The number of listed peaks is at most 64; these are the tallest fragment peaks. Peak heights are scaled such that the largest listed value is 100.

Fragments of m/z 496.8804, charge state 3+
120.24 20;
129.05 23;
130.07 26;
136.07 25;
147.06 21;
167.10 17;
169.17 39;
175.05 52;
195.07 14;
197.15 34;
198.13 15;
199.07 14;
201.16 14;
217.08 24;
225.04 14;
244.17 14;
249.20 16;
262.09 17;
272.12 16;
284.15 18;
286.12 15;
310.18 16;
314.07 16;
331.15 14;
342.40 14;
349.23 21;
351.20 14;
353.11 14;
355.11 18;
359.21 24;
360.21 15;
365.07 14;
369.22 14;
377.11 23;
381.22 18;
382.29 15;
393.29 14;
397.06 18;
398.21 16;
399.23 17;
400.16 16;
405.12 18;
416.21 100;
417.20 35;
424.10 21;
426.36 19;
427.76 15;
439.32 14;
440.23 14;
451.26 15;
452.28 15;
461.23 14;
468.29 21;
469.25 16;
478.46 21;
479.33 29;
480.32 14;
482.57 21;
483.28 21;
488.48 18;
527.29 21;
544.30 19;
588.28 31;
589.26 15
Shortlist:
  GGFS[Phospho]PFGNTQGPSR	0.80
  GGFSPFGNT[Phospho]QGPSR	0.20
Protein's organism: Mus musculus
Observed mass: 1487.619 Da
Annotated peaks (top candidate):
120.24 20 [unknown];
129.05 23 [unknown];
130.07 26 [unknown];
136.07 25 [unknown];
147.06 21 [unknown];
167.10 17 [unknown];
169.17 39 [unknown];
175.05 52 [y1];
195.07 14 [unknown];
197.15 34 [unknown];
198.13 15 [unknown];
199.07 14 [unknown];
201.16 14 [unknown];
217.08 24 [unknown];
225.04 14 [unknown];
244.17 14 [unknown];
249.20 16 [unknown];
262.09 17 [y2 or b3];
272.12 16 [unknown];
284.15 18 [unknown];
286.12 15 [unknown];
310.18 16 [unknown];
314.07 16 [unknown];
331.15 14 [b4-H3PO4];
342.40 14 [unknown];
349.23 21 [unknown];
351.20 14 [unknown];
353.11 14 [unknown];
355.11 18 [unknown];
359.21 24 [y3];
360.21 15 [unknown];
365.07 14 [unknown];
369.22 14 [unknown];
377.11 23 [unknown];
381.22 18 [unknown];
382.29 15 [unknown];
393.29 14 [unknown];
397.06 18 [unknown];
398.21 16 [unknown];
399.23 17 [unknown];
400.16 16 [unknown];
405.12 18 [unknown];
416.21 100 [y4];
417.20 35 [y4+i];
424.10 21 [unknown];
426.36 19 [unknown];
427.76 15 [unknown];
439.32 14 [unknown];
440.23 14 [unknown];
451.26 15 [unknown];
452.28 15 [unknown];
461.23 14 [unknown];
468.29 21 [unknown];
469.25 16 [unknown];
478.46 21 [unknown];
479.33 29 [unknown];
480.32 14 [unknown];
482.57 21 [unknown];
483.28 21 [unknown];
488.48 18 [unknown];
527.29 21 [unknown];
544.30 19 [y5];
588.28 31 [unknown];
589.26 15 [unknown]

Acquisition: The sample originates from Mus musculus. Note that the instrument was Orbitrap Fusion Lumos. Fragments were measured at unit resolution, so match them within 0.5 m/z.